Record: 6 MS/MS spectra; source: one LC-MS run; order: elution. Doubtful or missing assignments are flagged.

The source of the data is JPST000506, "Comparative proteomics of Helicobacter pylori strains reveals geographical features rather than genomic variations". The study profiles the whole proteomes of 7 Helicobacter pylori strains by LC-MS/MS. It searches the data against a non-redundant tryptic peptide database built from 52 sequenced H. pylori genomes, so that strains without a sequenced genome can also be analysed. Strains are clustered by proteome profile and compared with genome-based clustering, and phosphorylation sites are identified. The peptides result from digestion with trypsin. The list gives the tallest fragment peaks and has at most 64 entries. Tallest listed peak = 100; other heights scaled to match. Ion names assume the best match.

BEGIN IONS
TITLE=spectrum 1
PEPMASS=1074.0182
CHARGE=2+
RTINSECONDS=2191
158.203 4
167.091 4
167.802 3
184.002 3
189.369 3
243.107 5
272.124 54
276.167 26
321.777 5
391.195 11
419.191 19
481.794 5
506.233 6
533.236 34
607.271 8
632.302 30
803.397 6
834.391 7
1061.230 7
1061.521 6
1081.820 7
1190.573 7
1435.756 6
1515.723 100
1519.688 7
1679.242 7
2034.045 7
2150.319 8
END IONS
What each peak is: 276.167 -> y2 +TR, 391.195 -> y3 +D, 607.271 -> y5 +TD, 834.391 -> y7 +NI, 1061.521 -> y9 +NL, 1190.573 -> y10 +E, 1515.723 -> y13 +PLD, 272.124 -> b2 +[Carbamidomethyl]-VD, 419.191 -> b3 +F, 533.236 -> b4 +N, 632.302 -> b5 +V
Possible peptides:
  [Carbamidomethyl]-VDFNVPLDENLNITDDTR 75%

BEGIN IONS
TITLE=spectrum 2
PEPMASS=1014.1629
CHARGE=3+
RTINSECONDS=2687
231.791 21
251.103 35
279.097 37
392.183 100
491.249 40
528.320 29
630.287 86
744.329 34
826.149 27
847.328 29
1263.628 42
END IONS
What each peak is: 630.287 -> y5, 744.329 -> y6 +N, 279.097 -> b2 +DY, 392.183 -> b3 +L, 491.249 -> b4 +V, 251.103 -> a2
Possible peptides:
  DYLVVATTRPETLFGDSALM[Oxidation]VNPNDER as its M+1 isotope 30%
  DYLVVATTRPETLFGDSAIM[Oxidation]VNPNDER as its M+1 isotope 30%

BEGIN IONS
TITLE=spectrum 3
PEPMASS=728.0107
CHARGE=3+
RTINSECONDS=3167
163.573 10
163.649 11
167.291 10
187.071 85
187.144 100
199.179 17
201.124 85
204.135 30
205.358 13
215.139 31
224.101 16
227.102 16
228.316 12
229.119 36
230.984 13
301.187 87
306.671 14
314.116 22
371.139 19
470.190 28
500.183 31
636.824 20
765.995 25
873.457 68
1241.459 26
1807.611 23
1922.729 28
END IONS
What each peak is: 204.135 -> y2 +GK, 301.187 -> y3 +P, 873.457 -> y9, 314.116 -> b3 +C[Pyro-carbamidomethyl]GL, 371.139 -> b4 +G, 500.183 -> b5 +E, 470.190 -> internal-PENE
Possible peptides:
  C[Pyro-carbamidomethyl]GLGELNIPENEPGSSIMPGK 40%

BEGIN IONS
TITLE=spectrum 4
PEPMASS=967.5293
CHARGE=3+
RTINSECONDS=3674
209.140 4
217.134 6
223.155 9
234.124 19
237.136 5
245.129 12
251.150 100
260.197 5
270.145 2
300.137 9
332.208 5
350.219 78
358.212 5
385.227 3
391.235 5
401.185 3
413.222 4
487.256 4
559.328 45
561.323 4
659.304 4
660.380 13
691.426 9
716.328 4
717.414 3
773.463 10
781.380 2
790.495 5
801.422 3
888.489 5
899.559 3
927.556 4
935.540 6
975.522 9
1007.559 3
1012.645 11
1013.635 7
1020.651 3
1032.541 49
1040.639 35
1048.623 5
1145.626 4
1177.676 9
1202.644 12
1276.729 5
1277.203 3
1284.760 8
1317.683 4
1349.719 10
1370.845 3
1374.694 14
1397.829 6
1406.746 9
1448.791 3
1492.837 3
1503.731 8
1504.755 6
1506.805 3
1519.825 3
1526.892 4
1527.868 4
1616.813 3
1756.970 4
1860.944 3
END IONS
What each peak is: 260.197 -> y2 +IK, 391.235 -> y3 +M, 559.328 -> y5 +PA, 660.380 -> y6 +T, 773.463 -> y7 +I, 888.489 -> y8 +D, 975.522 -> y9 +S, 1032.541 -> y10 +G, 1145.626 -> y11 +I, 1202.644 -> y12 +G, 1317.683 -> y13 +D, 1374.694 -> y14 +G, 1503.731 -> y15 +E, 1616.813 -> y16 +I, 1860.944 -> y18 +PF, 251.150 -> b2 +LH, 350.219 -> b3 +V, 561.323 -> b5 +PN, 717.414 -> b6 +R, 927.556 -> b8 +PI, 1040.639 -> b9 +I, 1284.760 -> b11 +PF, 1397.829 -> b12 +I, 1526.892 -> b13 +E, 332.208 -> b3-H2O, 223.155 -> a2, 899.559 -> a8, 1012.645 -> a9, 209.140 -> internal-HV-CO, 217.134 -> internal-PF-CO, 237.136 -> internal-HV, 245.129 -> internal-PF, 270.145 -> internal-TPA, 300.137 -> internal-PAM, 358.212 -> internal-IPF, 401.185 -> internal-TPAM, 413.222 -> internal-PAMI, 487.256 -> internal-PFIE, 659.304 -> internal-PFIEGD, 691.426 -> internal-PNRPII
Possible peptides:
  LHVPNRPIIPFIEGDGIGSDITPAMIK 75%

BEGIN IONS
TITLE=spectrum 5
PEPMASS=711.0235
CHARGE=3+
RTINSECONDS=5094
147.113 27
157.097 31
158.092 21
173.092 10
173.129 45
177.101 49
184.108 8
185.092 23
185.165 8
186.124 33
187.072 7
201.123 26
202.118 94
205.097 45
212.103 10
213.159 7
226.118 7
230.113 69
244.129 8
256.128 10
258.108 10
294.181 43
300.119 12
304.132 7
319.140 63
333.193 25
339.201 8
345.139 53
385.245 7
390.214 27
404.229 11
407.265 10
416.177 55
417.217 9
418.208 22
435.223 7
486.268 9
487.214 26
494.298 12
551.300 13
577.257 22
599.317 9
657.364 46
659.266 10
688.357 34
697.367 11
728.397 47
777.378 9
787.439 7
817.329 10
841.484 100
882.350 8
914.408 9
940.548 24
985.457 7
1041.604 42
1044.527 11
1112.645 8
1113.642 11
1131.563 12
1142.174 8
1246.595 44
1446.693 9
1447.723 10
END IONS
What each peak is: 147.113 -> y1 +K, 294.181 -> y2 +F, 407.265 -> y3 +I, 494.298 -> y4 +S, 657.364 -> y5 +Y, 728.397 -> y6 +A, 841.484 -> y7 +L, 940.548 -> y8 +V, 1041.604 -> y9 +T, 1112.645 -> y10 +A, 230.113 -> b2 +[Carbamidomethyl]-TA, 345.139 -> b3 +D, 416.177 -> b4 +A, 487.214 -> b5 +A, 659.266 -> b7 +GD, 817.329 -> b9 +GT, 212.103 -> b2-H2O, 202.118 -> a2, 173.092 -> internal-TA, 173.129 -> internal-TV-CO, 185.165 -> internal-VL-CO, 187.072 -> internal-AD, 201.123 -> internal-TV, 213.159 -> internal-VL, 258.108 -> internal-ADA, 385.245 -> internal-ATVL, 435.223 -> internal-LAYS, 1113.642 -> y10 iso1
Possible peptides:
  [Carbamidomethyl]-TADAAGDGTTTATVLAYSIFK 75%

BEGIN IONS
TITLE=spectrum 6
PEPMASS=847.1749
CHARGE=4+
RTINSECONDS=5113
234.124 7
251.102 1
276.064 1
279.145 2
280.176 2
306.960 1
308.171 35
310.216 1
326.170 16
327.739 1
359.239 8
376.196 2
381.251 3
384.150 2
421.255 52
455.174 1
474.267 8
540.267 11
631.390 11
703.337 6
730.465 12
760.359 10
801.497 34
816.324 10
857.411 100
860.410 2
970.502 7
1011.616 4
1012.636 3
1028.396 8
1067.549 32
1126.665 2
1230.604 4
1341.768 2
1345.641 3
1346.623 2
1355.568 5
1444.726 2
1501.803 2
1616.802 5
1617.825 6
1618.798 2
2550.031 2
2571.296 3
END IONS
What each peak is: 359.239 -> y3 +AIR, 474.267 -> y4 +D, 703.337 -> y6 +ND, 760.359 -> y7 +G, 857.411 -> y8 +P, 970.502 -> y9 +I, 1067.549 -> y10 +P, 1230.604 -> y11 +Y, 1345.641 -> y12 +D, 1444.726 -> y13 +V, 308.171 -> b2 +[Carbamidomethyl]-LH, 421.255 -> b3 +I, 631.390 -> b5 +PI, 730.465 -> b6 +V, 801.497 -> b7 +A, 1011.616 -> b9 +PL, 1126.665 -> b10 +D, 1341.768 -> b12 +TN, 1501.803 -> b13 +C[Carbamidomethyl], 1616.802 -> b14 +D, 280.176 -> a2, 276.064 -> internal-C[Carbamidomethyl]D, 326.170 -> internal-PLD, 381.251 -> internal-PIVA, 384.150 -> internal-PGND, 540.267 -> internal-PDLVD
Possible peptides:
  [Carbamidomethyl]-LHIPIVAPLDTNC[Carbamidomethyl]DPDLVDYPIPGNDDAIR 70%
  LH[Carbamidomethyl]IPIVAPLDTNC[Carbamidomethyl]DPDLVDYPIPGNDDAIR 5%